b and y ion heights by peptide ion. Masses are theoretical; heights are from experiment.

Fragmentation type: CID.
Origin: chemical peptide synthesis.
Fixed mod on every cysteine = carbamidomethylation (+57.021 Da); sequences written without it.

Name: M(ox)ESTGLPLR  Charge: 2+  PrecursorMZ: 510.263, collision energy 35
175.119	3	y1+
249.674	7	y4++
277.085	38	b2+
278.184	4	y5++
288.203	2	y2+
328.708	1	y6++
364.117	13	b3+
385.256	100	y3+
465.165	6	b4+
498.340	11	y4+
522.186	2	b5+
555.361	37	y5+
635.271	23	b6+
656.409	42	y6+
743.441	71	y7+
845.407	3	b8+
872.484	4	y8+

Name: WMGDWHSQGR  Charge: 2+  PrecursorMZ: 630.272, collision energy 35
232.140	6	y2+
318.127	9	b2+
360.199	9	y3+
375.149	3	b3+
385.688	18	y6++
443.202	6	y7++
447.231	68	y4+
471.712	88	y8++
490.175	21	b4+
514.706	12	b8++
537.233	50	y9++
543.217	9	b9++
584.290	56	y5+
676.255	12	b5+
770.369	62	y6+
813.314	32	b6+
885.396	9	y7+
900.346	9	b7+
942.418	100	y8+
1028.404	9	b8+
1073.458	12	y9+
1085.426	6	b9+

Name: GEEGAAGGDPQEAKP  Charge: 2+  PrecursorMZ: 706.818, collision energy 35
244.166	32	y2+
316.114	4	b3+
373.135	3	b4+
444.245	12	y4+
485.235	2	y10++
515.210	24	b6+
520.754	1	y11++
572.304	12	y5+
613.786	24	y13++
629.253	7	b8+
669.357	100	y6+
744.279	54	b9+
784.384	15	y7+
841.332	33	b10+
898.427	87	y9+
969.391	50	b11+
1040.501	5	y11+
1097.522	9	y12+
1098.433	5	b12+
1169.471	74	b13+

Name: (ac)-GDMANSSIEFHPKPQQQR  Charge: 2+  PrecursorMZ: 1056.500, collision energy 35
346.107	6	b3+
417.144	10	b4+
431.236	1	y3+
531.187	5	b5+
559.295	1	y4+
583.315	1	y9++
618.219	13	b6+
647.836	1	y10++
656.347	41	y5+
704.378	2	y11++
705.251	1	b7+
747.894	4	y12++
784.442	7	y6+
791.410	7	y13++
818.335	1	b8+
848.432	4	y14++
881.495	100	y7+
883.950	12	y15++
947.378	4	b9+
949.471	43	y16++
1006.984	1	y17++
1018.554	33	y8+
1094.446	1	b10+
1165.623	18	y9+
1231.505	27	b11+
1294.665	10	y10+
1328.558	1	b12+
1407.749	3	y11+
1456.653	13	b13+
1494.781	2	y12+
1581.813	1	y13+
1681.764	1	b15+
1937.881	1	b17+

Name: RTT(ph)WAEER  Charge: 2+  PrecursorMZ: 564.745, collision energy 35
175.119	9	y1+
258.156	13	b2+
304.162	73	y2+
433.204	8	y3+
439.170	7	b3+
504.241	16	y4+
625.249	2	b4+
690.321	100	y5+
696.286	6	b5+
825.329	44	b6+
871.335	5	y6+
954.372	10	b7+
972.382	2	y7+

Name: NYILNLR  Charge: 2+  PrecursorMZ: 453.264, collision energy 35
175.119	2	y1+
278.114	42	b2+
288.203	3	y2+
391.198	40	b3+
396.242	5	y6++
402.246	12	y3+
504.282	6	b4+
515.330	60	y4+
628.414	100	y5+